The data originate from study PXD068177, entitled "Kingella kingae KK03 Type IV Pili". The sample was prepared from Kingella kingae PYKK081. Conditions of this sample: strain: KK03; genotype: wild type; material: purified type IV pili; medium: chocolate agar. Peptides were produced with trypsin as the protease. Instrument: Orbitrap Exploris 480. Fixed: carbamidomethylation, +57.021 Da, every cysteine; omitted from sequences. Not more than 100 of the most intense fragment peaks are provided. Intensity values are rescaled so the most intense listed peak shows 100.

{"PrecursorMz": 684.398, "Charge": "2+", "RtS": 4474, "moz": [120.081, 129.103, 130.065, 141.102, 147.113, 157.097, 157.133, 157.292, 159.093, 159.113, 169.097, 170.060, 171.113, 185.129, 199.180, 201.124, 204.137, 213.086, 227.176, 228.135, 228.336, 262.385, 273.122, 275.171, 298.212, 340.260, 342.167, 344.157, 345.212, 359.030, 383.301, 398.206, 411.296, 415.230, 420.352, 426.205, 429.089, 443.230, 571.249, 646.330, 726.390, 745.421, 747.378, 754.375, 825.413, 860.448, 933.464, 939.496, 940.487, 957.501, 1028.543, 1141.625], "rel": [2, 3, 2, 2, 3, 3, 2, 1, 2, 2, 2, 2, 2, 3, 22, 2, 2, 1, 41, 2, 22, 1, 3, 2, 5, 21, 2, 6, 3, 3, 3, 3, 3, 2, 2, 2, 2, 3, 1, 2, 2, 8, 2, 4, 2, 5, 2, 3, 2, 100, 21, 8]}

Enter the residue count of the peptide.
14 residues in total.

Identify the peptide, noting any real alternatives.
1. LLLAPDGTQALAGK - 99%

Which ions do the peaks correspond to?
129.103 -> y1-H2O, 141.102 -> int AP-CO, 147.113 -> y1, 157.133 -> int LA-CO, 169.097 -> int AP, 185.129 -> int LA, 199.180 -> a2, 204.137 -> y2, 213.086 -> int PD, 227.176 -> b2, 275.171 -> y3, 298.212 -> int LLA, 340.260 -> b3, 383.301 -> a4, 411.296 -> b4, 745.421 -> y8, 860.448 -> y9, 939.496 -> y10-H2O, 957.501 -> y10, 1028.543 -> y11, 1141.625 -> y12

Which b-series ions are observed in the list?
b2, b3 and b4.

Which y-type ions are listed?
y1, y2, y3, y8, y9, y10, y11 and y12.